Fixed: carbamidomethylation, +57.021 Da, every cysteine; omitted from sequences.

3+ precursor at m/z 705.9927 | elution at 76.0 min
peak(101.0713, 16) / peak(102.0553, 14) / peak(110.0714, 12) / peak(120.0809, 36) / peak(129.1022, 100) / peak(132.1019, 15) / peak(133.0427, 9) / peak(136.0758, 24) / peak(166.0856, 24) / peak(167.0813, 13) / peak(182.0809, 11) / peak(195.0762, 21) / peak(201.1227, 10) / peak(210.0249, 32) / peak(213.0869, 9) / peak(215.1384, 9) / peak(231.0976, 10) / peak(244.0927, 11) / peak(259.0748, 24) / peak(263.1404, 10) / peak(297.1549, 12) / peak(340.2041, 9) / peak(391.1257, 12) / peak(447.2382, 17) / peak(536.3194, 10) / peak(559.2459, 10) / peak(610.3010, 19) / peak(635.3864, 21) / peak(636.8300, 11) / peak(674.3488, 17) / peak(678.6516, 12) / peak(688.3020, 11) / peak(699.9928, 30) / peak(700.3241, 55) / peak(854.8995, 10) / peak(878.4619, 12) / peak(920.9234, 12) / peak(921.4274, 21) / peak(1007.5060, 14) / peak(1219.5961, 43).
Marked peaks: 166.0856 y1, 536.3194 y4, 635.3864 y5, 878.4619 y7, 1007.5060 y8, 1219.5961 y10, 610.3010 y10^2+, 674.3488 y11^2+, 920.9234 y15^2+, 391.1257 b3, 854.8995 y14-NH3^2+, 259.0748 b2-NH3, 101.0713 a1, 699.9928 p-H2O^3+, 700.3241 p-NH3^3+, 213.0869 internal-PD, 215.1384 internal-TL, 244.0927 internal-DQ, 102.0553 immonium E, 120.0809 immonium F, 136.0758 immonium Y, 921.4274 y15^2+ iso1
Proposed sequence: QM(ox)DQSYKPDENEVRTLF
P(correct): 0.99
Theoretical neutral mass: 2114.9579 Da
Precursor error: -0.8 ppm
Intensity explained: 58%
Backbone bonds with an ion: 9 of 16
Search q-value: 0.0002
Source protein: Bifunctional purine biosynthesis protein ATIC (ATIC, P31939)
Position in protein: 366-382
Species: Homo sapiens
Precursor neutral mass: 2114.956 Da
Order not shown by the fragments: Q1-M2, Q4-Y6, P8-D9, N11-E12, R14-L16

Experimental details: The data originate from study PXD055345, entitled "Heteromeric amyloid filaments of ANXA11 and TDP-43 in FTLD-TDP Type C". The sample derives from Homo sapiens. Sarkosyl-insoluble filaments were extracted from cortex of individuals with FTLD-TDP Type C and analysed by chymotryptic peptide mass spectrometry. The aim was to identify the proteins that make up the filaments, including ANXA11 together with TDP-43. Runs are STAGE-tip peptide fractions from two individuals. Sample details: material: prefrontal cortex, sarkosyl-insoluble filament extract; clinical group: FTLD-TDP type C; extract: sarkosyl-insoluble, chymotrypsin digest; fraction: 2. The proteins underwent chymotrypsin digestion. Instrument = Q Exactive Plus; fragmentation = HCD.